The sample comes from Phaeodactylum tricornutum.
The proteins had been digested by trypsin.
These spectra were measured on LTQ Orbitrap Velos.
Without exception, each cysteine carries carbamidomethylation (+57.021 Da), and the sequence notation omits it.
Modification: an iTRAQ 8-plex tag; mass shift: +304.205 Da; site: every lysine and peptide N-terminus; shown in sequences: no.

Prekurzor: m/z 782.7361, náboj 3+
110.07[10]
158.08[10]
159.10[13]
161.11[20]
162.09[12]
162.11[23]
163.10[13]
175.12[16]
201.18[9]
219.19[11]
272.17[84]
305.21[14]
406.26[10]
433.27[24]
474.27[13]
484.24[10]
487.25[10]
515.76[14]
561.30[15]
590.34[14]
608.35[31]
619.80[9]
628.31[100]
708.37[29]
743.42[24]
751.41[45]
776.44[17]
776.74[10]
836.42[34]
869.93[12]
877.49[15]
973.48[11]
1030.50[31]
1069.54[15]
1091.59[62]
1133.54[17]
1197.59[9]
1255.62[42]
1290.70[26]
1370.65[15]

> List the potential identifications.
1. TTTPATVDPQGHQFSPTTR | firm, 99%

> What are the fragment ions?
mz,ion
175.12,y1 +R
474.27,y4 +PTT
561.30,y5 +S
708.37,y6 +F
836.42,y7 +Q
973.48,y8 +H
487.25,y8^2
1030.50,y9 +G
515.76,y9^2
1255.62,y11 +PQ
628.31,y11^2
1370.65,y12 +D
869.93,y16^2
406.26,b1 +T
608.35,b3 +TT
776.44,b5 +PA
877.49,b6 +T
1091.59,b8 +VD
619.80,y11-NH3^2
590.34,b3-H2O
776.74,precursor-H2O^3
484.24,internal PATVD
110.07,H immonium

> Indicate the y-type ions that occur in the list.
y1, y4, y5, y6, y7, y8, y9, y11, y12 and y16.

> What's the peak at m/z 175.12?
m/z 175.12 is identified as y1, representing the last residue (R), charge 1+.

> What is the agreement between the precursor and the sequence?
The mass error is -2.3 ppm, as the calculated m/z is 782.7379.